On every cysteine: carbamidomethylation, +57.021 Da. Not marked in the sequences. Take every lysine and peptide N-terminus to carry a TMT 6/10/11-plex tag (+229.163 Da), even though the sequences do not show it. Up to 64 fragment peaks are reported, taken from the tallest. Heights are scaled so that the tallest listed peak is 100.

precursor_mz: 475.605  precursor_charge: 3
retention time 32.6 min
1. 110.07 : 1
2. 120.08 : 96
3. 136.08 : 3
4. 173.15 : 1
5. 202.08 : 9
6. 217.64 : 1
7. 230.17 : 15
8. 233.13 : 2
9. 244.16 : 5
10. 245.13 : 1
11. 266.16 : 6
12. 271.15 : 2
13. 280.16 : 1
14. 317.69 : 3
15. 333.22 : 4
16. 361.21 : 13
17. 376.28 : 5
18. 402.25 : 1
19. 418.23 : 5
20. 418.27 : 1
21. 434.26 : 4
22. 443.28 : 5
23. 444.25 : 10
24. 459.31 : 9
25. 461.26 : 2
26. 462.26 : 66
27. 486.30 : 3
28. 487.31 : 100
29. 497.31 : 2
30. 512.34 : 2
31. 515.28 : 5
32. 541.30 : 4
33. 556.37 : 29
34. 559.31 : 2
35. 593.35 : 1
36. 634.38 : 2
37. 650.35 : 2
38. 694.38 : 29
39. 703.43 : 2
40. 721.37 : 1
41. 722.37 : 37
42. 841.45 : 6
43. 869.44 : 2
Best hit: MTPYFPT[-18.0106]K
Conf.: 90%
Mods: dehydration on T7; Monoisotopic mass: 1423.7939 Da; Order not shown by the fragments: none
Labelled peaks: 120.08 = Imm-F | 462.26 = b2 | 722.37 = b4 | 694.38 = a4 | 556.37 = y3 | 230.17 = whole tag | 361.21 = b1 | 444.25 = b2-H2O | 459.31 = y2 | 841.45 = a5 | 376.28 = y1 | 333.22 = a1 | 434.26 = a2 | 541.30 = b3-H2O | 136.08 = Imm-Y | 559.31 = b3 | 869.44 = b5 | 703.43 = y4 | 245.13 = internal-FP

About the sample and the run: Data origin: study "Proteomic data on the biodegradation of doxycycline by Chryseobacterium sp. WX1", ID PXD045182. The specimen is from Chryseobacterium sp. P567. A doxycycline-degrading bacterium, Chryseobacterium sp. WX1, was studied to understand the molecular basis of doxycycline degradation. Cells were grown in triplicate in degradation medium with or without doxycycline (50 mg/L) for 24 h, and proteomes were compared by TMT-labelled quantitative proteomics, with the pooled TMT sample fractionated into 14 runs. The sample: strain: WX1; material: cells; time: 24 h; medium: doxycycline degradation medium. Protease for the digest: trypsin. Tandem mass spectra were obtained on Orbitrap Exploris 480 by means of HCD fragmentation.